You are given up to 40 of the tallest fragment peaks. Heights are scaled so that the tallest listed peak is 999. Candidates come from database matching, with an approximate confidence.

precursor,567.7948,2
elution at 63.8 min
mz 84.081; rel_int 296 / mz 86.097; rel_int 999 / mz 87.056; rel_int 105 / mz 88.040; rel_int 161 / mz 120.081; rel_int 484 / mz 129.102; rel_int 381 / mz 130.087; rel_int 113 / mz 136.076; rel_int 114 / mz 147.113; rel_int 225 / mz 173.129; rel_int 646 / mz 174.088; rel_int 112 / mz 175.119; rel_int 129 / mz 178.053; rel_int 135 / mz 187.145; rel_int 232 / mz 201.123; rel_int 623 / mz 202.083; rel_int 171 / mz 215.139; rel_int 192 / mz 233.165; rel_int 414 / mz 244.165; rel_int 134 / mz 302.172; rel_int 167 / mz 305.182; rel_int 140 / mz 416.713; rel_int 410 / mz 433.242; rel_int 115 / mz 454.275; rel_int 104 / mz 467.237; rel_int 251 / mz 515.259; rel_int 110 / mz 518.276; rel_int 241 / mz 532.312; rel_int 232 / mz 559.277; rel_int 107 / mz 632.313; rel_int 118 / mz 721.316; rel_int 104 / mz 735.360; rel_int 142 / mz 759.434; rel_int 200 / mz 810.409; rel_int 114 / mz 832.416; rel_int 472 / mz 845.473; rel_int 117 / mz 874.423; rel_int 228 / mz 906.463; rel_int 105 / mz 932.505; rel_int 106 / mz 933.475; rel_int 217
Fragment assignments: y1 +K 147.113; y3 +TG 305.182; y4 +Q 433.242; y5 +V 532.312; y7 +NL 759.434; y8 +M[Oxidation] 906.463; y1-H2O 129.102; y1-NH3 130.087; a2 201.123; p-NH3²⁺ 559.277; imm K-NH3 84.081; imm L/I 86.097; imm N 87.056; imm D 88.040
Rank 1: IDM[Oxidation]NLVQTGK (prob. 0.99)
Mods: oxidation on M3 | Calculated mass: 1133.5751 Da | Precursor error: -0.0 ppm | Protein's organism: Saccharomyces cerevisiae | Observed mass: 1133.575 Da

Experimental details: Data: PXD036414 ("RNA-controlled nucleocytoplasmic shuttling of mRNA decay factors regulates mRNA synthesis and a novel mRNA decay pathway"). Taxonomy: Saccharomyces cerevisiae. Sample details: treatment: anti-FLAG pull-down (bait Xrn1-FLAG); extract: SDS-PAGE in-gel tryptic digest. Proteins were cut into peptides with trypsin. Spectra from Q Exactive, fragmentation method HCD.